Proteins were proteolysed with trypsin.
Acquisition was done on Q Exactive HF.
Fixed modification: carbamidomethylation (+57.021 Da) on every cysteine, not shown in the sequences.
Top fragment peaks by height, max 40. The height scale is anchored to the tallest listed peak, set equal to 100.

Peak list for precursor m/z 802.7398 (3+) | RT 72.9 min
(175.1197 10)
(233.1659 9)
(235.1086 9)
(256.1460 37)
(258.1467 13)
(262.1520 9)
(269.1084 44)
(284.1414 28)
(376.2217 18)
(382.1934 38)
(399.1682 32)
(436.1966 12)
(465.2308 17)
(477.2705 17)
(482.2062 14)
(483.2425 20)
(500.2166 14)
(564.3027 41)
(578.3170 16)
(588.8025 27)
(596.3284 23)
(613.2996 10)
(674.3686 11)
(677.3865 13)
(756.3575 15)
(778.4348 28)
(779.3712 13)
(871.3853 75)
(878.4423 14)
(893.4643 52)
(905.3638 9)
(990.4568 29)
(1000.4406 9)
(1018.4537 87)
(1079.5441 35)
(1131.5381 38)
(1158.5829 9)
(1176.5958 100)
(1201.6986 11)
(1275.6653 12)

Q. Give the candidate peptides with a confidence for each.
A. MHITLCDFIVPWDTLSTTQK
P(correct): 99%

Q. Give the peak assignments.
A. y10 = 1176.60 | b8 = 1018.45 | b7 = 871.39 | y8 = 893.46 | b2 = 269.11 | y5 = 564.30 | b3 = 382.19 | b9 = 1131.54 | internal PW-CO = 256.15 | y9 = 1079.54 | internal PWD = 399.17 | a8 = 990.46 | y7 = 778.43 | internal PW = 284.14 | y10(2+) = 588.80 | b5 = 596.33 | b4 = 483.24 | y3 = 376.22 | b4-H2O = 465.23 | y4 = 477.27 | b5-H2O = 578.32 | b6 = 756.36 | internal PWDT = 500.22 | y6 = 677.39 | y2-NH3 = 258.15 | b7(2+) = 436.20 | y11 = 1275.67 | internal PWDTL = 613.30 | b8-H2O = 1000.44 | y10-H2O = 1158.58

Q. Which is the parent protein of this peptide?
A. Metalloproteinase inhibitor 2 (TIMP2, P16035), residues 122 to 141.

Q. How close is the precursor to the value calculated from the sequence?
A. Taking 802.7326 as the calculated m/z, the error equals +9.0 ppm.

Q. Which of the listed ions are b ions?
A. b2, b3, b4, b5, b6, b7, b8 and b9.